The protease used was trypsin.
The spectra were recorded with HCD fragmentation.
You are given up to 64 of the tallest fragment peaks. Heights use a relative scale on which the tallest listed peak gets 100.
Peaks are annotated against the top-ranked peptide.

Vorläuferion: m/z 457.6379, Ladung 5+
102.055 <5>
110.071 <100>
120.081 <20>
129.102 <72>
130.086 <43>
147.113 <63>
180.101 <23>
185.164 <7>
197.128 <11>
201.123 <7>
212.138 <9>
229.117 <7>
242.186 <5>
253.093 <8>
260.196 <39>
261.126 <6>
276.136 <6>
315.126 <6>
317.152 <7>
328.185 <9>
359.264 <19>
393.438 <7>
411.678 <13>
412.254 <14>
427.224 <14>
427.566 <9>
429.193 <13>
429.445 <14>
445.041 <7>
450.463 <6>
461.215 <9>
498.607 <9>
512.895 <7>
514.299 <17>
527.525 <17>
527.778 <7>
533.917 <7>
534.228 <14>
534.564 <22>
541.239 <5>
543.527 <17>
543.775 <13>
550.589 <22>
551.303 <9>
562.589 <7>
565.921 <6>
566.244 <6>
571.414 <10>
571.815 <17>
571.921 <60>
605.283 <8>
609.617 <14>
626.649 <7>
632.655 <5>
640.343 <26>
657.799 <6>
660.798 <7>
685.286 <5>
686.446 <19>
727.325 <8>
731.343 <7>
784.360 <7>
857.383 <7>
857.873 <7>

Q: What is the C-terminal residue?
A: Lysine (K)

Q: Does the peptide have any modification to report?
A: Yes. To report: oxidation on M2.

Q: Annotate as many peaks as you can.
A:
147.113,y1 +K
260.196,y2 +L
359.264,y3 +V
571.414,y5 +LV
686.446,y6 +D
412.254,y7++ +H
514.299,y9++ +GF
571.815,y10++ +D
640.343,y11++ +H
427.224,y11+++
498.607,y13+++ +TL
551.303,y15+++ +GT
632.655,y17+++ +ED
261.126,b2 +LM[Oxidation]
317.152,b5++ +KED
657.799,b12++
731.343,b13++ +F
857.383,b15++ +HD
571.921,b15+++
609.617,b16+++ +L
129.102,y1-H2O
130.086,y1-NH3
242.186,y2-H2O
197.128,b2-CH4SO
201.123,int. DL-CO
229.117,int. DL
253.093,int. HD
276.136,int. M[Oxidation]K
328.185,int. DLV
102.055,imm E
110.071,imm H
120.081,imm F

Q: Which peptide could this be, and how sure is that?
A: LM[Oxidation]KEDGTTLHDGFHDLVVLK
Confidence: 0.99

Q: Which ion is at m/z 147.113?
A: m/z 147.113 is y1: the last residue (K), charge 1+.

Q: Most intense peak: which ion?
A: At m/z 110.071 the ion is imm H, which denotes the immonium ion of histidine.